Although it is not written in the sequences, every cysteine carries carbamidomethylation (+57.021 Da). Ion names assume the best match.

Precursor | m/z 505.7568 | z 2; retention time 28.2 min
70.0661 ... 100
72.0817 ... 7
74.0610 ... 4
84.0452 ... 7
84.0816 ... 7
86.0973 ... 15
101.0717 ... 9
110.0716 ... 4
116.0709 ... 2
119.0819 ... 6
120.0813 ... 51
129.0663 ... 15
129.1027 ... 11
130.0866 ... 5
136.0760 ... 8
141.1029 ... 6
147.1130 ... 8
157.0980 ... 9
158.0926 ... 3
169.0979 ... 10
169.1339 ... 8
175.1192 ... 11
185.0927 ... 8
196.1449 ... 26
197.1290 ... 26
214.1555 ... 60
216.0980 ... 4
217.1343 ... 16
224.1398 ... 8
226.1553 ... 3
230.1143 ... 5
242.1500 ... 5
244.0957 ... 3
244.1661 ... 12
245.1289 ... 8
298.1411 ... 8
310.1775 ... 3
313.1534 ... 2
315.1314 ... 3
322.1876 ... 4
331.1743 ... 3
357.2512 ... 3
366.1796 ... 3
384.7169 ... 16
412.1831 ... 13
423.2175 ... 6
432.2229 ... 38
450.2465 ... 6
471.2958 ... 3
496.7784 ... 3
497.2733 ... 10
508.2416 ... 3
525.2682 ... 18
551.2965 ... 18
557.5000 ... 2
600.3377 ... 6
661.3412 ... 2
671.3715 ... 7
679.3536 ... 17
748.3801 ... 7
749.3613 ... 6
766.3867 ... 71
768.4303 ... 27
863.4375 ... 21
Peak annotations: 175.1192 [y1 +R] | 322.1876 [y2 +F] | 450.2465 [y3 +Q] | 551.2965 [y4 +T] | 679.3536 [y5 +Q] | 766.3867 [y6 +S] | 863.4375 [y7 +P] | 432.2229 [y7(2+)] | 245.1289 [b2 +FP] | 158.0926 [y1-NH3] | 661.3412 [y5-H2O] | 331.1743 [y5-H2O(2+)] | 748.3801 [y6-H2O] | 749.3613 [y6-NH3] | 423.2175 [y7-H2O(2+)] | 217.1343 [a2] | 157.0980 [internal PS-CO] | 185.0927 [internal PS] | 216.0980 [internal SQ] | 230.1143 [internal QT] | 313.1534 [internal PSQ] | 70.0661 [P immonium] | 74.0610 [T immonium] | 84.0452 [Q-NH3 immonium] | 101.0717 [Q immonium] | 120.0813 [F immonium]
Interpretation: FPSQTQFR
How sure: confident
Also possible: n/a
Theoretical neutral mass: 1009.4981 Da
Intensity explained: 53%
Source protein: 2-methoxy-6-polyprenyl-1,4-benzoquinol methylase, mitochondrial (COQ5, A0A4E9DJC1)
Protein's organism: Gibberella zeae
Residues whose order the peaks leave open: none
Probable second peptide in the scan: QIPAENLPK, charge 2, m/z 505.29; its peaks: 147.1130 [y1] | 242.1500 [b2] | 244.1661 [y2] | 357.2512 [y3] | 471.2958 [y4] | 600.3377 [y5] | 671.3715 [y6] | 768.4303 [y7]

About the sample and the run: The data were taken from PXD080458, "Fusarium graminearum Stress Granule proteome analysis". The sample is from Fusarium graminearum. Sample conditions: extract: stress granule-enriched fraction. Protease used: trypsin. Source instrument: Q Exactive.